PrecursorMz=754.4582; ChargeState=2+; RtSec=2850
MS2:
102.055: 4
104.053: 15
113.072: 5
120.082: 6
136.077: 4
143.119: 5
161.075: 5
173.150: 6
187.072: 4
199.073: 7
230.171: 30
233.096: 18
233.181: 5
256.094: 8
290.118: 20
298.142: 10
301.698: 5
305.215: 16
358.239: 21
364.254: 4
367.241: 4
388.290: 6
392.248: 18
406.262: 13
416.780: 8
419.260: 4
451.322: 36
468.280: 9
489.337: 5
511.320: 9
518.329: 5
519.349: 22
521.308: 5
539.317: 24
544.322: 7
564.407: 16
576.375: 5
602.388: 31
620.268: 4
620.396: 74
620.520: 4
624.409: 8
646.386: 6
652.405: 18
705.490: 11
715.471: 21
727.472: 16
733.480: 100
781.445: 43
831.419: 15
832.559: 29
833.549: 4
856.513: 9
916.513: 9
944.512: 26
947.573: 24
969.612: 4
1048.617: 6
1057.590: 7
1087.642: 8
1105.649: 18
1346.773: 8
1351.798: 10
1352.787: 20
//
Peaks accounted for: 451.322 y1 +K(tmtpro), 564.407 y2 +I, 727.472 y3 +Y, 856.513 y4 +E, 392.248 b1 +(tmtpro)-S, 539.317 b2 +F, 652.405 b3 +I, 781.445 b4 +E, 944.512 b5 +Y, 1057.590 b6 +I, 521.308 b2-H2O, 364.254 a1, 511.320 a2, 624.409 a3, 916.513 a5, 102.055 imm. E, 120.082 imm. F, 136.077 imm. Y, 305.215 cleaved tag
Peptide candidates:
1. (tmtpro)-SFIEYIK(tmtpro) (prob. 98%)
Chemical formula: C60[13C]14H116N10[15N]4O18
Precursor mass error: +5.0 ppm
Bonds covered: 6 of 6
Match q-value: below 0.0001
Residues whose order the peaks leave open: none

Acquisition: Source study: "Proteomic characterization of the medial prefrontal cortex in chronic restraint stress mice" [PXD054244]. This one is from Mus musculus. Chronic restraint stress was used to model depression in mice, and proteins of the medial prefrontal cortex were compared between stressed and control mice by TMT-labelled quantitative proteomics. Differential proteins were analysed for functional enrichment, pointing to synaptic function, autophagy and Wnt2b/beta-catenin signalling. Conditions of this sample: material: medial prefrontal cortex. enzyme=trypsin. What were the spectra measured on? Orbitrap Fusion Lumos.